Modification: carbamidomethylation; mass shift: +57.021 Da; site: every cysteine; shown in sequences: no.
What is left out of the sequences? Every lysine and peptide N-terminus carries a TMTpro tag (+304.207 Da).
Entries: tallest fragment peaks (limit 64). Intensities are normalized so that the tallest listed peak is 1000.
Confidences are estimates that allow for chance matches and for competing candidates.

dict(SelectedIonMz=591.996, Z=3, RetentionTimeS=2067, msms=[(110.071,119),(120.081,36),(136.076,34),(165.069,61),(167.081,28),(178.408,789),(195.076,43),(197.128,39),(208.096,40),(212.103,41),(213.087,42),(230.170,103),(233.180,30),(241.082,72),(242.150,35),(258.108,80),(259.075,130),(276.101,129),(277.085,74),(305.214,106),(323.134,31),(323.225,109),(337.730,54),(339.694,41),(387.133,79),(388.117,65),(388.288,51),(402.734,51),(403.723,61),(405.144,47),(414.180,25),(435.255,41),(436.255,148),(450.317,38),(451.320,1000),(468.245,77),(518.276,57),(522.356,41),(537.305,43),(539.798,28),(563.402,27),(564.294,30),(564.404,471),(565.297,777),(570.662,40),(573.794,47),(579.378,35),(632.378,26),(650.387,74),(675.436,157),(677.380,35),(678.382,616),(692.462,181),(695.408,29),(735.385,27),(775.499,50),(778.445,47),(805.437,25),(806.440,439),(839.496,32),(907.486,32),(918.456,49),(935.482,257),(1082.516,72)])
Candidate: MELQEM[Oxidation]QLK - 50% or MEIQEM[Oxidation]QLK - 50%
Fragment annotation (best match):
int. LQ 242.150
int. QE 258.108
int. EM[Oxidation]-H2O 259.075
int. M[Oxidation]Q 276.101
int. EM[Oxidation] 277.085
whole tag 305.214
int. QEM[Oxidation]-H2O 387.133
int. QEM[Oxidation] 405.144
b1+ 436.255
y1+ 451.320
a2+ 537.305
y6-H2O++ 539.798
y2+ 564.404
b2+ 565.297
parent-CH4SO+++ 570.662
a3+ 650.387
y3-NH3+ 675.436
b3+ 678.382
y3+ 692.462
y4-CH4SO+ 775.499
a4+ 778.445
b4+ 806.440
y4+ 839.496
a5+ 907.486
b5-NH3+ 918.456
b5+ 935.482
b6+ 1082.516

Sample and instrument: The origin of the sample is Homo sapiens. Recorded for this sample: strain: HCT116; material: cell lysate; extract: soluble fraction after 48-58 °C heat gradient; multiplexed treatments: water control, O-acetyl-ADP-ribose, ADP-ribose, nicotinamide, NAD, AMP (1 mM each). Proteolysis: trypsin. The instrument was Orbitrap Fusion Lumos, and the fragmentation method was HCD.